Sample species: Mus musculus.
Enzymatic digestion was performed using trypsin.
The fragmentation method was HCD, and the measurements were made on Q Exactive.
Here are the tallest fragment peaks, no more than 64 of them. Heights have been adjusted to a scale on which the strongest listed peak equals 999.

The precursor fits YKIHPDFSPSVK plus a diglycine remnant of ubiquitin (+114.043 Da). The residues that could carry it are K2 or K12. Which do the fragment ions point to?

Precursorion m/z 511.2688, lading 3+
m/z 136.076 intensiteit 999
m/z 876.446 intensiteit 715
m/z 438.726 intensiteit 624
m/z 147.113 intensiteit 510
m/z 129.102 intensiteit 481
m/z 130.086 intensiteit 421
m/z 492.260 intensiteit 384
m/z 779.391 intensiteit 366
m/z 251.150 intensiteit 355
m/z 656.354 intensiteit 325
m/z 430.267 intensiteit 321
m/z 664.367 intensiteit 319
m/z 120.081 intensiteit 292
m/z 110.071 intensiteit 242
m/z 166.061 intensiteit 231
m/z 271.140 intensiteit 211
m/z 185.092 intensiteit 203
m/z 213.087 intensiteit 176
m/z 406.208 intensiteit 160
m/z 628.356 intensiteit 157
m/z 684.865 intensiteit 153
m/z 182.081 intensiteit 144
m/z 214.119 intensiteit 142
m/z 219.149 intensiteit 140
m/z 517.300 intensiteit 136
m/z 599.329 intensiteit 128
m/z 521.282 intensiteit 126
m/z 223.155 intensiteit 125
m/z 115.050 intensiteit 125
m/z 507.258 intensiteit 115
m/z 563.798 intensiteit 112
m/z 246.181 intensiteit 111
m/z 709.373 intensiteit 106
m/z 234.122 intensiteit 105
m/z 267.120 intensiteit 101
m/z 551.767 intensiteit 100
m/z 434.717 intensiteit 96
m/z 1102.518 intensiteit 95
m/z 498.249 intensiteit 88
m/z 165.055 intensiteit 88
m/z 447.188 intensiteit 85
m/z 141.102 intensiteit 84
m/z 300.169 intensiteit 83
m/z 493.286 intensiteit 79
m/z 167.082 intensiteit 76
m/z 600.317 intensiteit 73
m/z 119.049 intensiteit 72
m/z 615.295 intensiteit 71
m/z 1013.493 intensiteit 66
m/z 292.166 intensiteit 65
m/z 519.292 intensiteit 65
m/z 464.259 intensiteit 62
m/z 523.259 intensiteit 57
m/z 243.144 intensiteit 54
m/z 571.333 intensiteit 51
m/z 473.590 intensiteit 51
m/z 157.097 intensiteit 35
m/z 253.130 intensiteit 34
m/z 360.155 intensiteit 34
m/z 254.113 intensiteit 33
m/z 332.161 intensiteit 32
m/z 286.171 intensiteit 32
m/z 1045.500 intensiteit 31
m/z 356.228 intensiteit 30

The location is K2: YK(gg)IHPDFSPSVK. Supporting ion data: y1 at 147.113, y8^2 at 438.726 and y8 at 876.446. Fit: K2, not K12.

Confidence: 99%
Marked peaks: y1 (147.113) | y2 (246.181) | y4 (430.267) | y5 (517.300) | y6 (664.367) | y7 (779.391) | y8 (876.446) | y8^2 (438.726) | y9 (1013.493) | y9^2 (507.258) | y10^2 (563.798) | y11^2 (684.865) | b2 (406.208) | b3 (519.292) | b4 (656.354) | b6^2 (434.717) | b8 (1102.518) | b8^2 (551.767) | y1-18 (129.102) | y1-17 (130.086) | y9-18^2 (498.249) | a4 (628.356) | internal-SP-28 (157.097) | internal-SP-18 (167.082) | internal-SP (185.092) | internal-PD (213.087) | internal-IH-28 (223.155) | internal-IH (251.150) | internal-FSP (332.161) | internal-K(gg)I (356.228) | internal-PDF (360.155) | internal-PDFS (447.188) | internal-K(gg)IH (493.286) | immonium H (110.071) | immonium F (120.081) | immonium Y (136.076)